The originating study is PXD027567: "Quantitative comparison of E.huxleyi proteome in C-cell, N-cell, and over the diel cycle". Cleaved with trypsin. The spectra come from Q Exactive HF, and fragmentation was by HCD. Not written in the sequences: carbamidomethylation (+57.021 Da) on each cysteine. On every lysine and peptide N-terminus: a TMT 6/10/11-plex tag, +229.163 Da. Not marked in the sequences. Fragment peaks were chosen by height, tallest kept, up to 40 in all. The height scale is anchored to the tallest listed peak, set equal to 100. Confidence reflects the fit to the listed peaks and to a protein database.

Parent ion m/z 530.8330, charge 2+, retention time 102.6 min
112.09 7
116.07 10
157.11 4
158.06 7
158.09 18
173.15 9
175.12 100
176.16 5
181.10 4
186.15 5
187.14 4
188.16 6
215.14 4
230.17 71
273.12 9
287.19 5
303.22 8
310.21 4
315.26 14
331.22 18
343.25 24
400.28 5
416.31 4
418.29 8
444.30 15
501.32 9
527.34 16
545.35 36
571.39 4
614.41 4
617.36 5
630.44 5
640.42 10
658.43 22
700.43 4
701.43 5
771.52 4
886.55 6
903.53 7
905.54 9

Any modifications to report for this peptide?
No reportable modification.

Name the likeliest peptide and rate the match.
TLTLIDR
ID confidence: secure, 99%

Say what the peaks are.
112.09  immonium R-NH3
157.11  y(1)-H2O
158.09  y(1)-NH3
175.12  y(1)
187.14  int(LT-CO)
215.14  int(LT)
230.17  whole tag
273.12  y(2)-NH3
303.22  a(1)
331.22  b(1)
416.31  a(2)
444.30  b(2)
527.34  b(3)-H2O
545.35  b(3)
617.36  y(5)
630.44  a(4)
640.42  b(4)-H2O
658.43  b(4)
771.52  b(5)
886.55  b(6)

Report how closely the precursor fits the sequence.
Calculated m/z: 530.8318; error: +2.2 ppm.

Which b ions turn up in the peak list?
b1, b2, b3, b4, b5 and b6.

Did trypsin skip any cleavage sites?
Count: 0.

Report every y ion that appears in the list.
y1 and y5.